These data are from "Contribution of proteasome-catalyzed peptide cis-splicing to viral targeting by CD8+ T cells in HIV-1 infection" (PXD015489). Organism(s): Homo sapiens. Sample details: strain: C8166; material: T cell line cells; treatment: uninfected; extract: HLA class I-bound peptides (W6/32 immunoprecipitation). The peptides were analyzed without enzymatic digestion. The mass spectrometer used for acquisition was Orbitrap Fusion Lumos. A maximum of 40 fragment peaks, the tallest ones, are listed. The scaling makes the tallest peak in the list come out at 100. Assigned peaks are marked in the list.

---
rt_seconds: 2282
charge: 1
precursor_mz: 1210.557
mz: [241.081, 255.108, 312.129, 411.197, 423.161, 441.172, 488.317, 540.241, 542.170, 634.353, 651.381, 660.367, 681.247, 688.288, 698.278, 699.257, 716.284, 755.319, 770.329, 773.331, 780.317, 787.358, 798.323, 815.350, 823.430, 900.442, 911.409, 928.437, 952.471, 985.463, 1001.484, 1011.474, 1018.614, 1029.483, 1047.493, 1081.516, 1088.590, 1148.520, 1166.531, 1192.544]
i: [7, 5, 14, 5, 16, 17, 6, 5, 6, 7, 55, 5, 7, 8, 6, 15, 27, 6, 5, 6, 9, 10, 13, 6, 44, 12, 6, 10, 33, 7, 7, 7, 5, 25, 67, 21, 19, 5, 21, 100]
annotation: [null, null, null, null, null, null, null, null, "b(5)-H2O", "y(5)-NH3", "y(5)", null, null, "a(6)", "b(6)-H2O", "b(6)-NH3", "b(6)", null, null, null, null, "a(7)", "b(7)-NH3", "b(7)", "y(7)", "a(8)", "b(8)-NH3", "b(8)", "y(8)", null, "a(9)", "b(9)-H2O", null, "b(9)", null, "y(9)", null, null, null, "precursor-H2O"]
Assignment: EEEGDRVITY (confident)
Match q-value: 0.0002
Source protein: Cullin-4A (CUL4A, Q13619)
Location: 268-277
Taxon: Homo sapiens
Precursor neutral mass: 1209.550 Da
Order taken from the database: G4-D5